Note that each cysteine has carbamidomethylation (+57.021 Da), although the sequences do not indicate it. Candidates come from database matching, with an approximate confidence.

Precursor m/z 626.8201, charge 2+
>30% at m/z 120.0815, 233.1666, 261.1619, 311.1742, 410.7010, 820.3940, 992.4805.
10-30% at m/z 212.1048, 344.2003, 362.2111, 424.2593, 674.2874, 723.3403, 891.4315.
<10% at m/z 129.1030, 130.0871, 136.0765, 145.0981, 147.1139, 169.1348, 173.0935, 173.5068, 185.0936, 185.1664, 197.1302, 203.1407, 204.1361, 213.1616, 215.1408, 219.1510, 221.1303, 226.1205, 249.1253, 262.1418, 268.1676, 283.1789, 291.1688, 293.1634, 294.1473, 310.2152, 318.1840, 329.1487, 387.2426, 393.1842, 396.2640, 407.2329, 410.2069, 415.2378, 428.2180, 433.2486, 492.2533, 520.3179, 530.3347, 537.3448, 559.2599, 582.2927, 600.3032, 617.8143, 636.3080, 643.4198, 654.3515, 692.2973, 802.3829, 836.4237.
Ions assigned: 147.11: y1+ | 262.14: y2+ | 393.18: y3+ | 492.25: y4+ | 636.31: y6+ | 723.34: y7+ | 820.39: y8+ | 410.70: y8++ | 891.43: y9+ | 992.48: y10+ | 261.16: b2+ | 362.21: b3+ | 433.25: b4+ | 129.10: y1-H2O+ | 130.09: y1-NH3+ | 802.38: y8-H2O+ | 344.20: b3-H2O+ | 415.24: b4-H2O+ | 233.17: a2+ | 617.81: precursor-H2O++ | 145.10: int TA-CO | 173.09: int TA | 185.09: int PS | 197.13: int IT-H2O | 215.14: int IT | 329.15: int PSGS | 428.22: int PSGSV | 559.26: int PSGSVM | 120.08: immonium F
Plausible peptides:
- FITAPSGSVMDK	99%
Modified residues: none
Chemical formula: C55H89N13O18S
Theoretical neutral mass: 1251.6169 Da
Share of listed intensity explained: 71%
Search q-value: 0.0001
From protein: Bifunctional purine biosynthesis protein ADE16 (ADE16, P54113)
Organism: Saccharomyces cerevisiae
Precursor neutral mass: 1251.626 Da
Order not shown by the fragments: F1-I2, G7-S8

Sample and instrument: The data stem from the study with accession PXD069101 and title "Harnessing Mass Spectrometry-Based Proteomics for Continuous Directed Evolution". The sample is from Saccharomyces cerevisiae. Yeast OrthoRep populations carrying the Arabidopsis methionine synthases AtMS1 or AtMS2 were continuously evolved under rising selenomethionine in methionine-free medium. Label-free untargeted proteomics compared evolved with unevolved (starter) populations of each enzyme to assess target enzyme abundance and host methionine metabolic adaptation. Recorded for this sample: method: nano C18 LC, Orbitrap Fusion DDA, label-free. Proteins were cut into peptides with trypsin. Fragmentation | HCD.